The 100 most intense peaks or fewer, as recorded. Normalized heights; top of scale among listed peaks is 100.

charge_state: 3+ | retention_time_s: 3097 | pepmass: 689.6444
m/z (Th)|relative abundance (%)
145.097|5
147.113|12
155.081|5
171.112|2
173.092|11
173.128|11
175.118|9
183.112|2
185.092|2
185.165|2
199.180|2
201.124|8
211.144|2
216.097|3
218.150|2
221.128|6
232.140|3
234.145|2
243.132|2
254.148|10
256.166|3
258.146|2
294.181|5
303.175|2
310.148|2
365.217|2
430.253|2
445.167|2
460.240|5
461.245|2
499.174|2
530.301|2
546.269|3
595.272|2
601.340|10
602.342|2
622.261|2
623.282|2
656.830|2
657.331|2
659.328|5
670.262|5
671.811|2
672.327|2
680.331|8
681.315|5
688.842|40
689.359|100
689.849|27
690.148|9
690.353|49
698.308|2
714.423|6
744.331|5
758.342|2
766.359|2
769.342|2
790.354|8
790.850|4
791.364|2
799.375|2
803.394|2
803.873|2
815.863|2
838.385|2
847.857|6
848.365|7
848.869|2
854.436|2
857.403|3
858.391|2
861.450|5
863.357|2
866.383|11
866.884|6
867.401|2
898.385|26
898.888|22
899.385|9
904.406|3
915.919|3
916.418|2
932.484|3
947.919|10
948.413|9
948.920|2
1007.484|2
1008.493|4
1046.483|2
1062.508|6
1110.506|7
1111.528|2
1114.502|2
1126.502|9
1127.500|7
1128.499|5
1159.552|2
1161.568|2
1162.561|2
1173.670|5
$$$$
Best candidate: ATVTDGQM[+15.9949]HPVDSSEMAFK
ID confidence: uncertain
Other possibilities: ATVTDGQMHPVDSSEM[+15.9949]AFK, uncertain
Measured neutral mass: 2065.911 Da
Assignments under the best match: y1 (147.113) | y2 (294.181) | y3 (365.217) | y3^2+ (183.112) | y10 (1110.506) | y14^2+ (790.354) | y15^2+ (847.857) | y16^2+ (898.385) | y17^2+ (947.919) | b2 (173.092) | y15-CH4SO^2+ (815.863) | y16-CH4SO^2+ (866.383) | y17-CH4SO^2+ (915.919) | b2-H2O (155.081) | b3-H2O (254.148) | a2 (145.097) | y14^2+ isotope (790.850) | y15^2+ isotope (848.365) | y15^2+ 2nd isotope (848.869) | y16-CH4SO^2+ isotope (866.884) | y16^2+ isotope (898.888) | y16^2+ 2nd isotope (899.385) | y17-CH4SO^2+ isotope (916.418) | y17^2+ isotope (948.413) | y17^2+ 2nd isotope (948.920)

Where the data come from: Proteolytic enzyme: trypsin.